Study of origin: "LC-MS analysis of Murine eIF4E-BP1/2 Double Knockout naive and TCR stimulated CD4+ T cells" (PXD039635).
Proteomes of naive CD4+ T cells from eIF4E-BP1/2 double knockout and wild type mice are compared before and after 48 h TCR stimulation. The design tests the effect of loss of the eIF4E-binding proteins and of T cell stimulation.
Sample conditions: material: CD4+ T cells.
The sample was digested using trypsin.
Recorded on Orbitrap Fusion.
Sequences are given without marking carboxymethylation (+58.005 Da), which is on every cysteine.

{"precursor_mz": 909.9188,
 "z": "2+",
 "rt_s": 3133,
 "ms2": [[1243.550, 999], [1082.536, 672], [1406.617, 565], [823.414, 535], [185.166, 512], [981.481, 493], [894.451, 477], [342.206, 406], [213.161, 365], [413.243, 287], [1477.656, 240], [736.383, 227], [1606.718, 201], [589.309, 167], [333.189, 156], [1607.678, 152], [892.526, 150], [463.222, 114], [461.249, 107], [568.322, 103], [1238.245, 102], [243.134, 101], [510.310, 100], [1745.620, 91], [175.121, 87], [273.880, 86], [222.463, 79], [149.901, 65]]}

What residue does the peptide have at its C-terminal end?
Arginine, written R.

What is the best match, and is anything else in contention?
  VIEAYCTSASFQQGTR (confidence 0.99)

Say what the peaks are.
y1 175.121
y3 333.189
y4 461.249
y5 589.309
y6 736.383
y7 823.414
y8 894.451
y9 981.481
y10 1082.536
y11 1243.550
y12 1406.617
y13 1477.656
y14 1606.718
b2 213.161
b3 342.206
b4 413.243
a2 185.166
int. IE 243.134

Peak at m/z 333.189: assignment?
m/z 333.189, ion y3, the last 3 residues (GTR), charge 1+.

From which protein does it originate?
Rho guanine nucleotide exchange factor 6 (Arhgef6, Q8K4I3), residues 661 to 676.

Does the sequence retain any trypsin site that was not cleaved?
It has none.

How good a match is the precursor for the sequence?
Calculation gives m/z 909.9200, hence an error of -1.3 ppm.